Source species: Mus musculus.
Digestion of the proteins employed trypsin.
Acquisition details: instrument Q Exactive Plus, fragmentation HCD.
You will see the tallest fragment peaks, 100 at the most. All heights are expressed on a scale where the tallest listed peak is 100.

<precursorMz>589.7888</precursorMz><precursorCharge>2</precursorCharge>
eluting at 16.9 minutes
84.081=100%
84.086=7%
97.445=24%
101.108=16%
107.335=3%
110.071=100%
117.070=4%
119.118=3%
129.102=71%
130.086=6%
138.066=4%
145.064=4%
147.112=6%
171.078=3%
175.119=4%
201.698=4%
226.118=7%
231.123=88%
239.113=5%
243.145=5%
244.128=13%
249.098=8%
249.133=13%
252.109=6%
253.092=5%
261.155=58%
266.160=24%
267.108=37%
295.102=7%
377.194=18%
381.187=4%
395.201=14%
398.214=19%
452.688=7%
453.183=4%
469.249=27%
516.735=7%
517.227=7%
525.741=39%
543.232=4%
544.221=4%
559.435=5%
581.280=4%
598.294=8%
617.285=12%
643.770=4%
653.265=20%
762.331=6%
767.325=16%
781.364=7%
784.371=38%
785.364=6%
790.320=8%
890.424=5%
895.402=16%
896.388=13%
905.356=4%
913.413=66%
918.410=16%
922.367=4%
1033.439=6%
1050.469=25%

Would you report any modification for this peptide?
Modifications to report: none.

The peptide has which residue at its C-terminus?
K (lysine).

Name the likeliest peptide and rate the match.
KHEWEAHNK
Certainty: 99%

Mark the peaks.
84.081 -> K-NH3 immonium | 101.108 -> a1 | 110.071 -> H immonium | 129.102 -> y1-H2O | 130.086 -> y1-NH3 | 147.112 -> y1 | 239.113 -> internal HE-CO | 243.145 -> y2-H2O | 244.128 -> y2-NH3 | 249.098 -> internal HE-H2O | 249.133 -> b2-NH3 | 252.109 -> internal HN | 261.155 -> y2 | 266.160 -> b2 | 267.108 -> internal HE | 377.194 -> b3-H2O | 381.187 -> y3-NH3 | 395.201 -> b3 | 398.214 -> y3 | 469.249 -> y4 | 516.735 -> b8++ | 517.227 -> y8-NH3++ | 525.741 -> y8++ | 581.280 -> b4 | 598.294 -> y5 | 781.364 -> b6 | 784.371 -> y6 | 890.424 -> a7 | 895.402 -> y7-H2O | 896.388 -> y7-NH3 | 913.413 -> y7 | 918.410 -> b7 | 1033.439 -> y8-NH3 | 1050.469 -> y8

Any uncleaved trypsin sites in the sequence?
Yes; the enzyme missed 1, after K1.

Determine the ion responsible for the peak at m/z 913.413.
Peak m/z 913.413 -> y7: the last 7 residues (EWEAHNK), charge 1+.

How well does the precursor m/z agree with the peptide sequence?
Calculation gives m/z 589.7887, hence an error of +0.2 ppm.